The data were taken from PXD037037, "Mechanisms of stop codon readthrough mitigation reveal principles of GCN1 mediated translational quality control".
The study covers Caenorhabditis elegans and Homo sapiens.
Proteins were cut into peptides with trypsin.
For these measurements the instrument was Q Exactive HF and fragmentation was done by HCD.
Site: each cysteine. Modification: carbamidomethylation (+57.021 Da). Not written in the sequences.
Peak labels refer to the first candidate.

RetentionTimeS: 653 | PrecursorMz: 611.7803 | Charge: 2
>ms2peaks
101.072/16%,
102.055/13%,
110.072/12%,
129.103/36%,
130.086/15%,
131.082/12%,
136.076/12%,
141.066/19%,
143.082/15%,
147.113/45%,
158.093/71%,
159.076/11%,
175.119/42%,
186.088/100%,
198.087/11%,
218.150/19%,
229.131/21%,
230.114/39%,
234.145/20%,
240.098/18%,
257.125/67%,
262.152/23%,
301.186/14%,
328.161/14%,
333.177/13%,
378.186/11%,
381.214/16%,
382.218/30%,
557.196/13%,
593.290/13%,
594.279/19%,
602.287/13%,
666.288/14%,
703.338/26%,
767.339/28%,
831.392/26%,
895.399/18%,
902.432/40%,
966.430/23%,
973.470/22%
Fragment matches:
175.119,y1+
666.288,y5+
767.339,y6+
895.399,y7+
966.430,y8+
186.088,b2+
257.125,b3+
328.161,b4+
602.287,y5-CH4SO+
703.338,y6-CH4SO+
831.392,y7-CH4SO+
902.432,y8-CH4SO+
973.470,y9-CH4SO+
240.098,b3-NH3+
158.093,a2+
229.131,a3+
143.082,AA internal
230.114,QT internal
101.072,imm. Q
102.055,imm. E
Candidates:
  NAAAQTTNEM[+15.9949]R - 0.99
Mods: oxidation on M10
Elemental formula: C46H79N17O20S
Precursor mass error: +4.3 ppm
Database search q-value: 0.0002
Protein match: DUF148 domain-containing protein (CELE_Y47G6A.15, Q65XX4)
Organism: Caenorhabditis elegans
Measured neutral mass: 1221.546 Da